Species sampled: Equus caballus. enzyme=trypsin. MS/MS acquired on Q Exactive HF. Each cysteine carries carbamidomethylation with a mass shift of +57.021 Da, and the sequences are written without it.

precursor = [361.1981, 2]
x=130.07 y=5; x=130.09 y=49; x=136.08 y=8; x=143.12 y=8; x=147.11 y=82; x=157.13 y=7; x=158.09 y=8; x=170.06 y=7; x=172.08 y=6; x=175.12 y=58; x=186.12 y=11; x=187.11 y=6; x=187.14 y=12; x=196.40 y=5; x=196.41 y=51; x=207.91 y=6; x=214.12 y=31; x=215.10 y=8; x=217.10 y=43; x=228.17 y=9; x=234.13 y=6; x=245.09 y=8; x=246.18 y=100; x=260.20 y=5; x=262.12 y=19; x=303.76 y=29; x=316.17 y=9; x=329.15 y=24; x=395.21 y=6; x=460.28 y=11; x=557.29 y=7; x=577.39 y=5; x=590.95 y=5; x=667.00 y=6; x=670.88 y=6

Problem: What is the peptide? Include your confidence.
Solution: FGGAELK (85%)

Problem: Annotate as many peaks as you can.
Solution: 147.11 [y1 +K]; 260.20 [y2 +L]; 460.28 [y4 +AE]; 262.12 [b3 +FGG]; 130.09 [y1-NH3]; 557.29 [y6-NH3]; 234.13 [a3]

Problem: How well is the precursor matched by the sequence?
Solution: The mass error is +1.4 ppm, as the calculated m/z is 361.1976.

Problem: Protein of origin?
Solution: Cyclic nucleotide gated channel subunit alpha 3 (CNGA3, A0A9L0S7A2), residues 102 to 108.